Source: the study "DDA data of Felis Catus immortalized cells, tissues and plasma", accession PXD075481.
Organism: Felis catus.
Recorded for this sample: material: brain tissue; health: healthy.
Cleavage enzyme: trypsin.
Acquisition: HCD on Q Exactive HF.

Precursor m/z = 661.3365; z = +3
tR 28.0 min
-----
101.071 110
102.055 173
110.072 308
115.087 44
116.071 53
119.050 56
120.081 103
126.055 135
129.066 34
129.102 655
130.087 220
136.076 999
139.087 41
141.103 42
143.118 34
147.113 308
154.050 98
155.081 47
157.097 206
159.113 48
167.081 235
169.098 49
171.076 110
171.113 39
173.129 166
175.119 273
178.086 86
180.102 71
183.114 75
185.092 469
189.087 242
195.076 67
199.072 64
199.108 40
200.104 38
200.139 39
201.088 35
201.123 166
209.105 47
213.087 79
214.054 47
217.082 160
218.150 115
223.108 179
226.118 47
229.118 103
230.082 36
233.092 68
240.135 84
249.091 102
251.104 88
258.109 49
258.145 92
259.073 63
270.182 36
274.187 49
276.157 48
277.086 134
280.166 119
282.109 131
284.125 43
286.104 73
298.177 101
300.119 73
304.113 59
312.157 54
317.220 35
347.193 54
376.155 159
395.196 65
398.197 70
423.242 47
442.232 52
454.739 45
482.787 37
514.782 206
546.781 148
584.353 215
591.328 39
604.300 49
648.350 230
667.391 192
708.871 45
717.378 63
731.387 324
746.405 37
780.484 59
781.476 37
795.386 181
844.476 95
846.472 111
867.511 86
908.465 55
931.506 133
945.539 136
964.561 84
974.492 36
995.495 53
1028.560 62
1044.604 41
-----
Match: YSESVKDAQEKLEQAEK
Assignment confidence: 99%
Modified residues: none
Mass error: +11.9 ppm
Share of listed intensity explained: 28%
Backbone bonds with an ion: 8 of 16
Species: Felis catus
Residues the ladder does not order: Y1-S2, E3-V5, K6-E10, E13-Q14
Marked peaks:
- y1, 147.113
- y2, 276.157
- y3, 347.193
- y5, 604.300
- y6, 717.378
- y7(2+), 423.242
- y12(2+), 708.871
- b2, 251.104
- y1-H2O, 129.102
- y1-NH3, 130.087
- y2-H2O, 258.145
- b2-H2O, 233.092
- a2, 223.108
- immonium Q, 101.071
- immonium E, 102.055
- immonium Y, 136.076